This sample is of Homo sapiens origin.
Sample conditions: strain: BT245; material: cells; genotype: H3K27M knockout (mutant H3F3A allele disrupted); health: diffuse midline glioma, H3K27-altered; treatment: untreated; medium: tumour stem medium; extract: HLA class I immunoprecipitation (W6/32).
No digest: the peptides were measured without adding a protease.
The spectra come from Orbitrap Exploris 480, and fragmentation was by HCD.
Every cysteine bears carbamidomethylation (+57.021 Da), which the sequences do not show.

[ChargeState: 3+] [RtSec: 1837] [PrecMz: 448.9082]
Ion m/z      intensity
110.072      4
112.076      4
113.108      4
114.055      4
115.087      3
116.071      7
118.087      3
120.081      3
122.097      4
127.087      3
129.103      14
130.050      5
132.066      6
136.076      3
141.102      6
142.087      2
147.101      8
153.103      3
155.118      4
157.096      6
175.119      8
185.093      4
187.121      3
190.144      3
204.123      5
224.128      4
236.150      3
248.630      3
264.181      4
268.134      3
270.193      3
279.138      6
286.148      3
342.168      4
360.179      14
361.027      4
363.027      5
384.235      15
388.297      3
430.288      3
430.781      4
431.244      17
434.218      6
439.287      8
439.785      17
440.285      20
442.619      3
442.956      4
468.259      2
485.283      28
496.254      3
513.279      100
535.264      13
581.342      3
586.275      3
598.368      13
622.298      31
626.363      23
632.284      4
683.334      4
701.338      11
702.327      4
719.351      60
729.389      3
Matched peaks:
- 127.087: b2-NH3(2+)
- 157.096: int. PS-CO
- 175.119: y1
- 185.093: int. PS
- 248.630: b4-NH3(2+)
- 268.134: y4(2+)
- 270.193: b2
- 286.148: y2-NH3
- 360.179: y6(2+)
- 384.235: b3
- 434.218: y3
- 485.283: a4
- 496.254: b4-NH3
- 513.279: b4
- 535.264: y4
- 598.368: a5
- 622.298: y5
- 626.363: b5
- 701.338: y6-H2O
- 702.327: y6-NH3
- 719.351: y6
Proposed sequence: RINELPSTMQR (confidence 99%)
Chemical formula: C55H97N19O18S; Precursor mass error: +3.6 ppm; Cleavages seen: 8 of 10; Source protein: Protein numb homolog (NUMB, P49757); Residues: 297-307; Protein's organism: Homo sapiens; Observed mass: 1343.703 Da; Order taken from the database: R1-I2, M9-Q10